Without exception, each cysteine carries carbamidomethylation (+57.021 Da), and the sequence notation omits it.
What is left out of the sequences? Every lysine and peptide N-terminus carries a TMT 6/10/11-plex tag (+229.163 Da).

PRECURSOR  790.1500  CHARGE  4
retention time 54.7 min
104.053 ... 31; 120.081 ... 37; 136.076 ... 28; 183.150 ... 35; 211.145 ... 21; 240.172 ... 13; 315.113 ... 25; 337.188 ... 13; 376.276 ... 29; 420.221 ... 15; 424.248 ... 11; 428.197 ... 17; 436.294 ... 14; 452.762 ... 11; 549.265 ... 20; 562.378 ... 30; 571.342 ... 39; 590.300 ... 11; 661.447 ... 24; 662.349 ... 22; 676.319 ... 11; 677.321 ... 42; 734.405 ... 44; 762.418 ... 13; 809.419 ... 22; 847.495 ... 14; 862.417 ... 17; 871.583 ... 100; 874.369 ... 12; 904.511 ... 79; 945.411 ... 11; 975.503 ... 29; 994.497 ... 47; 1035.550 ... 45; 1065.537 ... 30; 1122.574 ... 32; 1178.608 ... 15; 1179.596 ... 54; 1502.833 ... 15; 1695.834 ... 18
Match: GQGVYLGMPGCLPAYDALAGQFIEASSR, probable, 90%
Mods: only the fixed ones | Matched intensity: 54% | Bonds covered: 12 of 27 | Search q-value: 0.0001 | Protein match: Endoplasmic reticulum resident protein 29 (Erp29, P52555) | Protein positions: 147-174 | Organism: Rattus norvegicus | Order not fixed by the main ion series: G1-V4, P9-L12, P13-L18, G20-Q21, A25-R28
Assignments: 420.221 (y_4), 549.265 (y_5), 662.349 (y_6), 809.419 (y_7), 994.497 (y_9), 1065.537 (y_10), 1695.834 (y_16), 571.342 (b_4), 734.405 (b_5), 847.495 (b_6), 904.511 (b_7), 1035.550 (b_8), 183.150 (int(LP-CO)), 211.145 (int(LP)), 315.113 (int(PGC)), 428.197 (int(PGCL)), 104.053 (immonium M), 120.081 (immonium F), 136.076 (immonium Y)

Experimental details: Origin (species): Rattus norvegicus. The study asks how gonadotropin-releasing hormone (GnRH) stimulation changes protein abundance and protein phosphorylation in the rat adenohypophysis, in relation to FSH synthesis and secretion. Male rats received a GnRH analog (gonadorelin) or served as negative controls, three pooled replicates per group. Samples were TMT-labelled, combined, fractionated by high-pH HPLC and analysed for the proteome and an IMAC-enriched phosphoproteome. The proteins were cleaved with trypsin. For these measurements the instrument was Q Exactive HF and fragmentation was done by HCD.